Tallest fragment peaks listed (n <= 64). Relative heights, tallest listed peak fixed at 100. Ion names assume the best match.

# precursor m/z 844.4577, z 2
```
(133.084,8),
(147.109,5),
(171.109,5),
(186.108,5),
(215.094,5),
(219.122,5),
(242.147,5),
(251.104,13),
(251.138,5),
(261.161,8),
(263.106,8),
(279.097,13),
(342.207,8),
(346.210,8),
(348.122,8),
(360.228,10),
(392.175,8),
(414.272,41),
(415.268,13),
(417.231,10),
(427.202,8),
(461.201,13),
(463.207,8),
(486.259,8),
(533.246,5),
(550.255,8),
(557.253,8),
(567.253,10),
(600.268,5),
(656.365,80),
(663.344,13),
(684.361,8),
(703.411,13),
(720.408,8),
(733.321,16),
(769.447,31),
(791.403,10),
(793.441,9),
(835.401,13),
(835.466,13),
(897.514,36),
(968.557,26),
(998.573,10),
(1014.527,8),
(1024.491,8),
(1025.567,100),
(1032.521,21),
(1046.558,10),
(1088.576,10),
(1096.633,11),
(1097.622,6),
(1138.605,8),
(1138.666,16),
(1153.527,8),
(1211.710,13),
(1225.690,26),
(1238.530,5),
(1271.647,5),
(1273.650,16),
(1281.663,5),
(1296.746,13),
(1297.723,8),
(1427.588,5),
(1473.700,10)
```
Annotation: 346.210: y4, 656.365: y8, 769.447: y9 +L, 897.514: y10 +Q, 968.557: y11 +A, 1025.567: y12 +G, 1138.666: y13 +L, 1225.690: y14 +S, 1296.746: y15 +A, 279.097: b2 +DY, 392.175: b3 +L, 550.255: b5 +AS, 663.344: b6 +L, 791.403: b8 +GA, 1032.521: b10 +QL, 1271.647: b13 +PAA, 1014.527: b10-18, 251.104: a2, 835.466: prec-18^2+
Best candidate: DYLASLGAQLPAAAAGAK - very high, 99%
Precursor error: +4.0 ppm
Matched intensity: 52%
Observed mass: 1686.901 Da
Residues the ladder does not order: D1-Y2, P11-A13, A15-K18

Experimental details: Peptides were produced with trypsin as the protease. Which instrument? TripleTOF 5600.